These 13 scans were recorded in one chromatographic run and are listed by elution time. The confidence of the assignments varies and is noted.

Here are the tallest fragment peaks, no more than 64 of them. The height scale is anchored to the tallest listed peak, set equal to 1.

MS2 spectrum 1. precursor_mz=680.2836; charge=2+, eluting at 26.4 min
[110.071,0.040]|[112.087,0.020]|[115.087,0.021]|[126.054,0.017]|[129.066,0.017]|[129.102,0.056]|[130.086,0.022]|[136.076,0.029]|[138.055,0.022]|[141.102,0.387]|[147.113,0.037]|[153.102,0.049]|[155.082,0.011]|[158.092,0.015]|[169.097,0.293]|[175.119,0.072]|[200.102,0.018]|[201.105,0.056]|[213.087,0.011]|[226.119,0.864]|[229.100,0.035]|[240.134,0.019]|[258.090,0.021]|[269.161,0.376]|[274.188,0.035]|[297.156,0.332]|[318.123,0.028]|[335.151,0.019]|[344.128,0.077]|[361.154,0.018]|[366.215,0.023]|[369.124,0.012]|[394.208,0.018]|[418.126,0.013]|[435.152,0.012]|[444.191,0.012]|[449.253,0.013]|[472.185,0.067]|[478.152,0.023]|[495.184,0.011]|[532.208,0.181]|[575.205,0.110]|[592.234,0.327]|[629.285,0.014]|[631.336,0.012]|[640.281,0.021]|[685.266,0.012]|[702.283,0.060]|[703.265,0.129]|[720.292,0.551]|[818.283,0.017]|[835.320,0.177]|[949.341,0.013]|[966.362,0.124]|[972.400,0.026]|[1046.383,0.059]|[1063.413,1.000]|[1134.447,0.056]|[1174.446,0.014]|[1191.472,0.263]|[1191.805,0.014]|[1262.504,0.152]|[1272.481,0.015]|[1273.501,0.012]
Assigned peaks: none made
Proposed sequence: no peptide assigned

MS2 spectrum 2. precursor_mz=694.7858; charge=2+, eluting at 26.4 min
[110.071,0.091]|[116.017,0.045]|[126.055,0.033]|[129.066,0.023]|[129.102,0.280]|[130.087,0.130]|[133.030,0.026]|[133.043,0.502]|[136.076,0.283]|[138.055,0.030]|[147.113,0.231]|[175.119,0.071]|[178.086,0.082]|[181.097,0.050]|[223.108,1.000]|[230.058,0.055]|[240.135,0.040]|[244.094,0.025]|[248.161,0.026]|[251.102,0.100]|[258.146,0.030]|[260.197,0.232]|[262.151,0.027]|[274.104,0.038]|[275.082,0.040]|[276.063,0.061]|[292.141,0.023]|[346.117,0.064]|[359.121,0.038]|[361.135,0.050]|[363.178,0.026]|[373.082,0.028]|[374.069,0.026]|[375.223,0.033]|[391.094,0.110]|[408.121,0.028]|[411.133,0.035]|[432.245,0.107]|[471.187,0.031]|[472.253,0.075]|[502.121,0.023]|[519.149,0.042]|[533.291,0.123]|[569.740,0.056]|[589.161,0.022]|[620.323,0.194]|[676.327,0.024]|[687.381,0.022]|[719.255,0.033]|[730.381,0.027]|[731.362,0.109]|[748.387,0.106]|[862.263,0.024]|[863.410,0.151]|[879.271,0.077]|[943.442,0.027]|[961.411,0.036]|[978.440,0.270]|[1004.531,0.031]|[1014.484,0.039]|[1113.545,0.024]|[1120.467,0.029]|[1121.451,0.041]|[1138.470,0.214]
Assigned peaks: none made
Proposed sequence: no reliable match

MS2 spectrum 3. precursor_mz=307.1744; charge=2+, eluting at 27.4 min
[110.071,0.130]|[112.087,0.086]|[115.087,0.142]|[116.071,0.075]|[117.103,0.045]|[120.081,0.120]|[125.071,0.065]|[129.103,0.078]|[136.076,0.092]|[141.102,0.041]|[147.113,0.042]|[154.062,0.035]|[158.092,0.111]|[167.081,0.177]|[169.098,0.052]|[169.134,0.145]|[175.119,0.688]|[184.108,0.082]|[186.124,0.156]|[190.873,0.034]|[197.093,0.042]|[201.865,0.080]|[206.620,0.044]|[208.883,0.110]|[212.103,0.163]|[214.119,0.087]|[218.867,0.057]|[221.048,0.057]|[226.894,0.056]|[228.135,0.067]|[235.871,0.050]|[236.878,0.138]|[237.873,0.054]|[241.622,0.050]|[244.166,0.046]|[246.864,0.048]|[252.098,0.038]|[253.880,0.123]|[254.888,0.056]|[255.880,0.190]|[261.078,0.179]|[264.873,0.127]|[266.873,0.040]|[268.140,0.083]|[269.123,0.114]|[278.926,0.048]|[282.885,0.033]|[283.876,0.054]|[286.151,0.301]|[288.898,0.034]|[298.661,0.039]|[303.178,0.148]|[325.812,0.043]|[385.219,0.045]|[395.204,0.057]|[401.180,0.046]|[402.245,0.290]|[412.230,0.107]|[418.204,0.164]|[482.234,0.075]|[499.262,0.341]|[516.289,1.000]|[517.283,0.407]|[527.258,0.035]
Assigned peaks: none made
Proposed sequence: not identified

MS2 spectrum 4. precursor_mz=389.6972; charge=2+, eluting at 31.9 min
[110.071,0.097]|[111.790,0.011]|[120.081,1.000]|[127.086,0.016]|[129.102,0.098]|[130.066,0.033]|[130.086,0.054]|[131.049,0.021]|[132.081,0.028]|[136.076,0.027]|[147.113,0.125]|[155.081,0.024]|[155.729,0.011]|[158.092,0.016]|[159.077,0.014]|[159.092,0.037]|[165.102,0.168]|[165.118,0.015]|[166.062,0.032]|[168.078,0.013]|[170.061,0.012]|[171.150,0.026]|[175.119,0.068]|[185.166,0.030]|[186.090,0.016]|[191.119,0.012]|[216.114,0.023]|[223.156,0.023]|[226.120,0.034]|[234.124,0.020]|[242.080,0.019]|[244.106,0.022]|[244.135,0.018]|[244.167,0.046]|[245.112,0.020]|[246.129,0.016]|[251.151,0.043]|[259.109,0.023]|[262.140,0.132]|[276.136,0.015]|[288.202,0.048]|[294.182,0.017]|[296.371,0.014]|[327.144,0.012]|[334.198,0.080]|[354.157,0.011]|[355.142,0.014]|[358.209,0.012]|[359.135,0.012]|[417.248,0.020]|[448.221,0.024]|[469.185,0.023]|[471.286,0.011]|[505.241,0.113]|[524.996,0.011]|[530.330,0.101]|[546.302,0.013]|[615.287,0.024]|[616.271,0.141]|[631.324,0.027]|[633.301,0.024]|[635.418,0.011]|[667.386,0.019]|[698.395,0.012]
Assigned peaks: none made
Proposed sequence: unassigned

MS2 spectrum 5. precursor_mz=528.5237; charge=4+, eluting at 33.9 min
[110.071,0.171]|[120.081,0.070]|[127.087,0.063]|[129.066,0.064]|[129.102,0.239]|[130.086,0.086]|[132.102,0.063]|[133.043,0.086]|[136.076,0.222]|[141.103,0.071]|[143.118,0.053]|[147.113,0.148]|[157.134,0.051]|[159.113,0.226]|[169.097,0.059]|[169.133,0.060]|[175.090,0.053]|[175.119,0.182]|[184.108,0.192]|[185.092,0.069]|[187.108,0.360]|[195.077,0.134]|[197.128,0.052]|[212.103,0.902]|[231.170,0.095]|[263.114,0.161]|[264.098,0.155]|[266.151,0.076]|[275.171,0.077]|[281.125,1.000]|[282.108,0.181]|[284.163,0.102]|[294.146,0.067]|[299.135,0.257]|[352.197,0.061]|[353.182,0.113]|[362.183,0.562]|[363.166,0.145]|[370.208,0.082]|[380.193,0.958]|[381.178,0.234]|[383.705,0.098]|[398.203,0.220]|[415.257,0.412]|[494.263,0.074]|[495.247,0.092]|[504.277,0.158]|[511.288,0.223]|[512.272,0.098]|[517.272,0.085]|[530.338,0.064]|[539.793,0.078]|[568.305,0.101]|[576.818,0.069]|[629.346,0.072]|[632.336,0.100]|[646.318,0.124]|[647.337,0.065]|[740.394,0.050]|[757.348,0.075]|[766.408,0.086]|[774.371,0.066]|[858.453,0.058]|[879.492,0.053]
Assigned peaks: none made
Proposed sequence: not identified

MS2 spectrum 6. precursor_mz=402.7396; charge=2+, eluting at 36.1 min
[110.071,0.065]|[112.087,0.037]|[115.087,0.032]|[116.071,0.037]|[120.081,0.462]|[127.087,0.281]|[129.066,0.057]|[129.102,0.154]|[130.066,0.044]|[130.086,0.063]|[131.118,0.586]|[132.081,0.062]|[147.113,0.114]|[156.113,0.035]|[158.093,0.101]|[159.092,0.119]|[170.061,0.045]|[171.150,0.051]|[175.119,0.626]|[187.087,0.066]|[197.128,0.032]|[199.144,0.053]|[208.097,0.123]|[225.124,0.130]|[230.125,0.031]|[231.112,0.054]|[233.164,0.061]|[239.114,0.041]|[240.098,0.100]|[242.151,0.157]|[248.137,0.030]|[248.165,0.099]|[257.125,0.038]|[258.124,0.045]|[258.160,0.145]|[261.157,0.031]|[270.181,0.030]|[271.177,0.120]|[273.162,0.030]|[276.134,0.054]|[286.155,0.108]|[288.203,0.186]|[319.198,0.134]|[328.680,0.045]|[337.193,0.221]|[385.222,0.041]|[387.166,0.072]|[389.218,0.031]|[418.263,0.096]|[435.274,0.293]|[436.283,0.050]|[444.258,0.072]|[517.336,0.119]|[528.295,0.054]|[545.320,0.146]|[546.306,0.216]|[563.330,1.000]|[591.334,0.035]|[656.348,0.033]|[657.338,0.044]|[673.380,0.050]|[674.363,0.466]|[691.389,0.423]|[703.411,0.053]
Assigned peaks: 175.119 (y1), 288.203 (y2), 435.274 (y3), 563.330 (y5), 129.066 (b2), 242.151 (b3), 158.093 (y1-NH3), 271.177 (y2-NH3), 546.306 (y5-NH3), 276.134 (int AGF), 389.218 (int LAGF), 112.087 (imm. R-NH3), 120.081 (imm. F)
Proposed sequence: GALAGFLR (moderate)
Likely interfering peptide: VWVVATK/2 at m/z 401.74, with 147.113 (y1), 286.155 (b2), 319.198 (y3), 385.222 (b3), 517.336 (y5), 703.411 (y6)

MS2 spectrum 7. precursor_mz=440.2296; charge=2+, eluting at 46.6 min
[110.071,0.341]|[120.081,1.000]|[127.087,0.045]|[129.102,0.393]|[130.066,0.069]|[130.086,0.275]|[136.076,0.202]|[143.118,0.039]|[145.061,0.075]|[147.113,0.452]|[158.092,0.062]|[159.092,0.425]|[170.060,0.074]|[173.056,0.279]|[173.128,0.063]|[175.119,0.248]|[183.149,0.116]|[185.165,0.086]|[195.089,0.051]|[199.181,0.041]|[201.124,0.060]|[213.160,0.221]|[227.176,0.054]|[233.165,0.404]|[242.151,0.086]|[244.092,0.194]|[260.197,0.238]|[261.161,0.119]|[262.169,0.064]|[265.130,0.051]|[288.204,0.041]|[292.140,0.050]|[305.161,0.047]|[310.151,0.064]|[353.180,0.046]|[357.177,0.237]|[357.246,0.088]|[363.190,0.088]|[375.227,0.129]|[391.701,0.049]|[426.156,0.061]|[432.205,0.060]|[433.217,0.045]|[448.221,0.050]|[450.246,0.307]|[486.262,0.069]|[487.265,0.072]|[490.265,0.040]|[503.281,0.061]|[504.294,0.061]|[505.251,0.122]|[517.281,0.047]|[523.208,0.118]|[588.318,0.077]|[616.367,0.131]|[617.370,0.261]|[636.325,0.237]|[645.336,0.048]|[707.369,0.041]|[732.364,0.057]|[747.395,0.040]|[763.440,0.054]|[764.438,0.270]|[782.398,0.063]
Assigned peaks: 147.113 (y1), 260.197 (y2), 375.227 (y3), 310.151 (y5^2+), 261.161 (b2), 129.102 (y1-H2O), 130.086 (y1-NH3), 486.262 (y4-H2O), 233.165 (a2), 120.081 (imm. F)
Proposed sequence: FLDEDLK (moderate)

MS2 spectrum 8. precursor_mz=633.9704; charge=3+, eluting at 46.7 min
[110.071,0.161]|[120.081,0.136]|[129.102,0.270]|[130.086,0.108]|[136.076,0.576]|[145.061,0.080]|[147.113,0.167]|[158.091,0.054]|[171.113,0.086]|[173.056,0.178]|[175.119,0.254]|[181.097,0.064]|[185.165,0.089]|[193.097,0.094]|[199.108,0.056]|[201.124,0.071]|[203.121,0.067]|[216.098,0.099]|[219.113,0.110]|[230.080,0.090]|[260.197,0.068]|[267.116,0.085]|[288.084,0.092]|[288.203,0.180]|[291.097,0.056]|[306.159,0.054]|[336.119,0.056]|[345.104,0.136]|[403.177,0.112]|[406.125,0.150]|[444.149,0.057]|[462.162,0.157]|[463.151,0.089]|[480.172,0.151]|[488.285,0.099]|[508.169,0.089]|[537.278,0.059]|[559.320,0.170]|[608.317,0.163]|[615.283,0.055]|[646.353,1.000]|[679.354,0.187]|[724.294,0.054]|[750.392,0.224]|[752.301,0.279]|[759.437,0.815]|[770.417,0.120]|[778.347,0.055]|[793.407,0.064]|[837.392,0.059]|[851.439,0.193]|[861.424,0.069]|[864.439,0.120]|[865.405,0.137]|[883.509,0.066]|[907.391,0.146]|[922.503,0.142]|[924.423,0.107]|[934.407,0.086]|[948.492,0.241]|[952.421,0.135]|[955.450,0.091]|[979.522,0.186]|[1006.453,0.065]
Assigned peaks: 175.119 (y1), 288.203 (y2), 864.439 (y14^2+), 173.056 (b2), 288.084 (b3), 778.347 (b13^2+), 158.091 (y1-NH3), 145.061 (a2), 120.081 (imm. F), 136.076 (imm. Y)
Proposed sequence: DGDITYC[+57.0215]ELNARFGLR (weak)

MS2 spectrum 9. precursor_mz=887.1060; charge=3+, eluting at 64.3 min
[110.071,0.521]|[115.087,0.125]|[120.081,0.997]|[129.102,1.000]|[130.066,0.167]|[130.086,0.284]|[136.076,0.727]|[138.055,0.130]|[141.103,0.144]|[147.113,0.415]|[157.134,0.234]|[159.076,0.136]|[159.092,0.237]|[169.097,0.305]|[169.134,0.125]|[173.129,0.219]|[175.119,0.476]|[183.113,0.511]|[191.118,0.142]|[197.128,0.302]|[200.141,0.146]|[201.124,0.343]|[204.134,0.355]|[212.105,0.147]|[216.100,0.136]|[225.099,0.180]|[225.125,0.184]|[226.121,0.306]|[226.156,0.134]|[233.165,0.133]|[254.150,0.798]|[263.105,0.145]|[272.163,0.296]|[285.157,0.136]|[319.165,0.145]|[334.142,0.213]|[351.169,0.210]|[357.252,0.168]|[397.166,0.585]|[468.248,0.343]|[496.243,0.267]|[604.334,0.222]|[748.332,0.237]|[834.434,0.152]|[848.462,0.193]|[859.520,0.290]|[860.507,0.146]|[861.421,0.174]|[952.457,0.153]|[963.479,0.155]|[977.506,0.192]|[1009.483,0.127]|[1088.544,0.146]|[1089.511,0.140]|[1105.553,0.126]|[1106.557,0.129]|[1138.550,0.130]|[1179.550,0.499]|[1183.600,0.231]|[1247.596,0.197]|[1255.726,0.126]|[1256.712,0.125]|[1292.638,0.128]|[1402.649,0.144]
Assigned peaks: none made
Proposed sequence: unidentified

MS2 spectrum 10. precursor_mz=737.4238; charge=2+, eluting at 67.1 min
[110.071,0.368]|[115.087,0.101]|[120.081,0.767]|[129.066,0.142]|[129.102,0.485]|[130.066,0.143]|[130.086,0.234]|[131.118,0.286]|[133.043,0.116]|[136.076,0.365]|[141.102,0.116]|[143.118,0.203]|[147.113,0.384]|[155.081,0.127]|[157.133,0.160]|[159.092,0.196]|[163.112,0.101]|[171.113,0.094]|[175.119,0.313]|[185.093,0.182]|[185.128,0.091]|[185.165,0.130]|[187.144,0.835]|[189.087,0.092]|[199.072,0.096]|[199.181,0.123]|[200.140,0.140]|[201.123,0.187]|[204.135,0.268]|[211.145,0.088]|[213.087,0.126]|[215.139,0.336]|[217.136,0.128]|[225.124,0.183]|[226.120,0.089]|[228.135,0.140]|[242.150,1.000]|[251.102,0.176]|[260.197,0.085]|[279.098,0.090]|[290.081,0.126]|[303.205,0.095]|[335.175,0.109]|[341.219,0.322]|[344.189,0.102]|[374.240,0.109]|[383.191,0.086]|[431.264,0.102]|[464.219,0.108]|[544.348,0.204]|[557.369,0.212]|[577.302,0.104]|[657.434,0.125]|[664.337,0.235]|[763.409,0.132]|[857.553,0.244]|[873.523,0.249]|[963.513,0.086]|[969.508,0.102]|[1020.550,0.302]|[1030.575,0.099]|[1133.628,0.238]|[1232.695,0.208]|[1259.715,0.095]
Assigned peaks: 147.113 (y1), 204.135 (y2), 335.175 (y3), 464.219 (y4), 577.302 (y5), 664.337 (y6), 763.409 (y7), 963.513 (y9), 1020.550 (y10), 1133.628 (y11), 1232.695 (y12), 242.150 (b2), 341.219 (b3), 129.102 (y1-H2O), 130.086 (y1-NH3), 225.124 (b2-NH3)
Proposed sequence: IQVLGSLVSLEMGK (very strong)
Mods: none
Residues the ladder does not order: I1-Q2, S6-L7
Likely interfering peptide: TIEC[+57.0215]ISLIGLAVGK/2 at m/z 737.42, with 215.139 (b2), 303.205 (y3), 374.240 (y4), 544.348 (y6), 657.434 (y7), 857.553 (y9), 1259.715 (y12)

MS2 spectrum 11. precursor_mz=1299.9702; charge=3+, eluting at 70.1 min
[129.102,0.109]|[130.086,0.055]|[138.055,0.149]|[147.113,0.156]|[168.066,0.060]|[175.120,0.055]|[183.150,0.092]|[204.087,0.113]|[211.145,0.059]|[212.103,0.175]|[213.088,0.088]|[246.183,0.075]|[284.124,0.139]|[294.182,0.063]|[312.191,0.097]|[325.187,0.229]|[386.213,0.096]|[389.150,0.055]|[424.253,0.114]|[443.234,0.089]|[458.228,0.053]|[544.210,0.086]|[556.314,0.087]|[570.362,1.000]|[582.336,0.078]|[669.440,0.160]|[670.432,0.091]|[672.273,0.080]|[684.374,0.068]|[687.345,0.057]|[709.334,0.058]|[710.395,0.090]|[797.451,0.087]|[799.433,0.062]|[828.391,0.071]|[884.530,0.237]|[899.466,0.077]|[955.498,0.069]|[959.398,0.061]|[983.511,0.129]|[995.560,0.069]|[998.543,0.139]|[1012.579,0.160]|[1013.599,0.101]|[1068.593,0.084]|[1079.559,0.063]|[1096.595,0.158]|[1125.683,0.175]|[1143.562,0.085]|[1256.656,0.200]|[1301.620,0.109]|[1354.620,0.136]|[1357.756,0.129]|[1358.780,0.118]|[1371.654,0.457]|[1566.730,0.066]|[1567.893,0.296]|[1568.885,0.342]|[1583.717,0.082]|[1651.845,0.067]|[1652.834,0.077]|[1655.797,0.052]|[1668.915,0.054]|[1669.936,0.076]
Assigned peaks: none made
Proposed sequence: no reliable match

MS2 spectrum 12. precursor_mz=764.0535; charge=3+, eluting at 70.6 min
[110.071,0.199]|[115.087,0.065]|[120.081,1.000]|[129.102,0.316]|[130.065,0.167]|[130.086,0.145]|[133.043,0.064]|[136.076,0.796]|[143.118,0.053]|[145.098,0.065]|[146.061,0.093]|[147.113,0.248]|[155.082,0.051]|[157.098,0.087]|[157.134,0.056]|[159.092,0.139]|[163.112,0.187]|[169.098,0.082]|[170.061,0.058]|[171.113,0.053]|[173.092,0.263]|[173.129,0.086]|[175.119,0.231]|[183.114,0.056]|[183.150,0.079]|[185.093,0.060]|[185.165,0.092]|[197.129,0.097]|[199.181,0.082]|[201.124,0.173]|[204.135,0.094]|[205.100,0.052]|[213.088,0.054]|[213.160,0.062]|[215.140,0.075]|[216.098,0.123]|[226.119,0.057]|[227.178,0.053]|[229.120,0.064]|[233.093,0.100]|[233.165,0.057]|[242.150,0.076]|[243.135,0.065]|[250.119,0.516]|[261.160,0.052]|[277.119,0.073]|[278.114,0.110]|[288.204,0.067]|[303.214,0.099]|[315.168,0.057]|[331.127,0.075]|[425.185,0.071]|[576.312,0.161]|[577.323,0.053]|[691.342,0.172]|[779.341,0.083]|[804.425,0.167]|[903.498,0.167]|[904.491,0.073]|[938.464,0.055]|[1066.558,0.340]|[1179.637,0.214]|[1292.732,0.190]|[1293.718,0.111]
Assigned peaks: none made
Proposed sequence: not identified

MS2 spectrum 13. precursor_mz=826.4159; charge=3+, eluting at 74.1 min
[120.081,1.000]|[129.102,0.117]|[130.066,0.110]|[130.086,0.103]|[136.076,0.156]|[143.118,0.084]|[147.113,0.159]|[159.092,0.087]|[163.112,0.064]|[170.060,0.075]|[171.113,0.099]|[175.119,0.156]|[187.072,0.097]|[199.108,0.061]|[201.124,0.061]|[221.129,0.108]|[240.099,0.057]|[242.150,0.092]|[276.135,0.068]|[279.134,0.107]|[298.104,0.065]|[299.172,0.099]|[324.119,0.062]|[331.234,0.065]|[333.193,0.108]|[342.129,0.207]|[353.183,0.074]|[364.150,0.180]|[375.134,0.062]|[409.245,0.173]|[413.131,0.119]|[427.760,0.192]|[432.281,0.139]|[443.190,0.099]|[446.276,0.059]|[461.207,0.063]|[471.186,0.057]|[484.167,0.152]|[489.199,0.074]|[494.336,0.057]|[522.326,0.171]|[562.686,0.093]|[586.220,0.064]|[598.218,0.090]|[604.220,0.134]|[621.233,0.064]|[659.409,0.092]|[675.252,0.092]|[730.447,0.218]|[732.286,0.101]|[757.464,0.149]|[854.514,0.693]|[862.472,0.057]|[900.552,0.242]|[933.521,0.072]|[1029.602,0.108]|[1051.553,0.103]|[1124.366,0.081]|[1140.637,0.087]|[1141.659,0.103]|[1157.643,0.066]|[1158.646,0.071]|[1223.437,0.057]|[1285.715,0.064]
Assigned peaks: none made
Proposed sequence: unidentified

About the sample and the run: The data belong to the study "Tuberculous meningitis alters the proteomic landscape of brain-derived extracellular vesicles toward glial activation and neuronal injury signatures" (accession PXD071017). Sample organism: Oryctolagus cuniculus. Brain-derived extracellular vesicles were isolated from young rabbits with tuberculous meningitis (Mycobacterium tuberculosis infection) and from age-matched uninfected controls. Label-free proteomics compared the EV protein content between infected and uninfected animals, with 5 animals per group. The proteins underwent trypsin digestion. The data come from Orbitrap Exploris 240.